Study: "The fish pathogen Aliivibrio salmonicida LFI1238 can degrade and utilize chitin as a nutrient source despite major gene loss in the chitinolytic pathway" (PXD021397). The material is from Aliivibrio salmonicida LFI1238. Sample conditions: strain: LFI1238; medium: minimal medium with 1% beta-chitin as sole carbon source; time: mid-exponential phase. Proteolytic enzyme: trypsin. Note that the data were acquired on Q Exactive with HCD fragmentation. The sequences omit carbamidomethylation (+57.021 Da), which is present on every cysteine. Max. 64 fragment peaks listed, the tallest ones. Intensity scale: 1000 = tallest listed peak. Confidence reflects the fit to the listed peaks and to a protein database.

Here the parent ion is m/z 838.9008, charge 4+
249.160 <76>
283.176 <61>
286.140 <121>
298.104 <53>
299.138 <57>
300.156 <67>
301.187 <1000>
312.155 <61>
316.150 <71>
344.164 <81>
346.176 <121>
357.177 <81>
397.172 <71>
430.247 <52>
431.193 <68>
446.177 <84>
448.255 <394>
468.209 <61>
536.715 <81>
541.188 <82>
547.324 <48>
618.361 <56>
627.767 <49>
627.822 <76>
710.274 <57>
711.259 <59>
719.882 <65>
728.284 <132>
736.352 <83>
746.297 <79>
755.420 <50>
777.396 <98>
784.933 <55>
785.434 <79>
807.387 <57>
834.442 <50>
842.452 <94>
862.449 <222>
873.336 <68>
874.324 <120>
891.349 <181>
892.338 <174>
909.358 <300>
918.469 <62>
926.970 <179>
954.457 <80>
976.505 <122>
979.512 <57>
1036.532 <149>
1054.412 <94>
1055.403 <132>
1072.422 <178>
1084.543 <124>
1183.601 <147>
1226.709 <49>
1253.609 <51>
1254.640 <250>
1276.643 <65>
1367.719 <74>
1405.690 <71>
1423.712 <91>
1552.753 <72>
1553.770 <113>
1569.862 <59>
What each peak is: 283.176 = y3-H2O, 286.140 = int. VEG, 298.104 = b3-NH3, 300.156 = int. EGI, 301.187 = y3, 316.150 = int. SEV, 357.177 = int. GIDA, 430.247 = y4-H2O, 448.255 = y4, 541.188 = b5-NH3, 547.324 = y5, 618.361 = y6, 627.822 = y12++, 719.882 = y14++, 728.284 = b7-H2O, 746.297 = b7, 755.420 = y7, 777.396 = y15++, 842.452 = y8, 862.449 = y17++, 891.349 = b8-H2O, 892.338 = b8-NH3, 909.358 = b8, 926.970 = y18++, 976.505 = y19++, 979.512 = y9, 1036.532 = y10, 1054.412 = b9-H2O, 1055.403 = b9-NH3, 1072.422 = b9, 1084.543 = y21++, 1183.601 = y11, 1254.640 = y12, 1367.719 = y13
Proposed peptide: QGEENSTYYLSEVEGIDAIAFGHSHAVFPGK, probability 99%
Mods: none; Elemental formula: C150H218N38O50; Theoretical neutral mass: 3351.5684 Da; Precursor mass error: +1.7 ppm; Intensity explained: 70%; Bond coverage: 20 of 30; Protein match: 2',3'-cyclic-nucleotide 2'-phosphodiesterase/3'-nucleotidase (cpdB, B6ELP1); Species: Aliivibrio salmonicida; Precursor neutral mass: 3351.574 Da; Residues whose order the peaks leave open: Q1-T7, S11-E12, G15-I16, P29-K31